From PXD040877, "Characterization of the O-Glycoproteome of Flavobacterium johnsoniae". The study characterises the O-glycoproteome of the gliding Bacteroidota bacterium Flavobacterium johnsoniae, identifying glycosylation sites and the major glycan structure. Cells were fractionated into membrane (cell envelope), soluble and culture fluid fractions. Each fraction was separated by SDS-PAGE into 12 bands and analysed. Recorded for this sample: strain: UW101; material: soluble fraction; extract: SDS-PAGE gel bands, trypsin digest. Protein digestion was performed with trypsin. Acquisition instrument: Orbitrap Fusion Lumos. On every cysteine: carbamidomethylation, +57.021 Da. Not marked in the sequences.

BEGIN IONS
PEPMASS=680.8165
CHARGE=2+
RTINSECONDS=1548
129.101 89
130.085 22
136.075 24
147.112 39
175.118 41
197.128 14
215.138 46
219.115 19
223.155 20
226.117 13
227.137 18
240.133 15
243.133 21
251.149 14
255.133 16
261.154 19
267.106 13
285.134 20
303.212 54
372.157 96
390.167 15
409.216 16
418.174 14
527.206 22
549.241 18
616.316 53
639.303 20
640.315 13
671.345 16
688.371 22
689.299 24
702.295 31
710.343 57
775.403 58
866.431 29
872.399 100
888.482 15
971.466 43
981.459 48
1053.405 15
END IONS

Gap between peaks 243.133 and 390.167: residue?
They sit 147.034 apart, and that matches methionine (M) with oxidation (residue mass 147.035).

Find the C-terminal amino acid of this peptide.
The residue is lysine (K).

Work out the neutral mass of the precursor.
The neutral mass is 1359.618 Da, from (m/z − 1.00728) × 2.

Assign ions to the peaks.
y1+ +K at 147.112, y4+ +NQC at 549.241, y5+ +H[+15.9949] at 702.295, y7+ +GI at 872.399, y8+ +V at 971.466, b2+ +EI at 243.133, b3+ +M[+15.9949] at 390.167, y1-H2O+ at 129.101, y1-NH3+ at 130.085, y3-NH3+ at 418.174, b3-H2O+ at 372.157, a2+ at 215.138

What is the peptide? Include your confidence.
EIM[+15.9949]VGIH[+15.9949]NQCK
Posterior probability: 0.90

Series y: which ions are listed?
y1, y4, y5, y7 and y8.

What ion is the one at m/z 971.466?
The annotation at m/z 971.466 is y8+, which stands for the last 8 residues (VGIHNQCK), charge 1+.

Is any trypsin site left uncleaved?
Zero.